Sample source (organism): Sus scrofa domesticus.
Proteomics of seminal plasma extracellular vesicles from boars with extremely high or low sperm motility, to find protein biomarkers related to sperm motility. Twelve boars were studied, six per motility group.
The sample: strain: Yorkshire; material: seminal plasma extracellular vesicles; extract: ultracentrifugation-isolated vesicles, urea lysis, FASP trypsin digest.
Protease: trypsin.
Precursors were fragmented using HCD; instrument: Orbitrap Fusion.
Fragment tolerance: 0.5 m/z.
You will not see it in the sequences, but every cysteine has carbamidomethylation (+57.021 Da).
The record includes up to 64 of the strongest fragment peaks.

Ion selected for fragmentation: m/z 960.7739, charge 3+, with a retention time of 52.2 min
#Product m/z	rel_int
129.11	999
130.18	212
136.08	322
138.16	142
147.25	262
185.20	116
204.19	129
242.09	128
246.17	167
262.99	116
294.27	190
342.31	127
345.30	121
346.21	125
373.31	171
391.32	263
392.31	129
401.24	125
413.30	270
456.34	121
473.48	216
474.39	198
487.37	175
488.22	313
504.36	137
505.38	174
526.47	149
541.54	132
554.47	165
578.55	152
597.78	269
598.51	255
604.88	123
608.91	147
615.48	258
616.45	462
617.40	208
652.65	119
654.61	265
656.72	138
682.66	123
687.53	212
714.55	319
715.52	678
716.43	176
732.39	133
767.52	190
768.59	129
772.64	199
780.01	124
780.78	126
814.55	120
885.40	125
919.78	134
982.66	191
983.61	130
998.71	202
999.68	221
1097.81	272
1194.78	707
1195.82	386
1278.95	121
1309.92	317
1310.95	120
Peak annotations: 136.08 is Y immonium, 147.25 is y1+, 294.27 is y2+, 578.55 is y5+, 654.61 is b6+, 767.52 is b7+, 982.66 is y8+, 983.61 is y8+ iso1, 1097.81 is y9+, 1194.78 is y10+, 1195.82 is y10+ iso1, 1309.92 is y11+, 1310.95 is y11+ iso1
Sequences that fit: {"LKPEN[Deamidated]AIQNNDGLYDPDCDENGLFK": 0.85}
PTMs: deamidation on N5
Chemical formula: C123H186N32O46S
Monoisotopic mass: 2879.2920 Da
Share of listed intensity explained: 26%
Backbone bonds with an ion: 9 of 24
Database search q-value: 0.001
Measured neutral mass: 2879.300 Da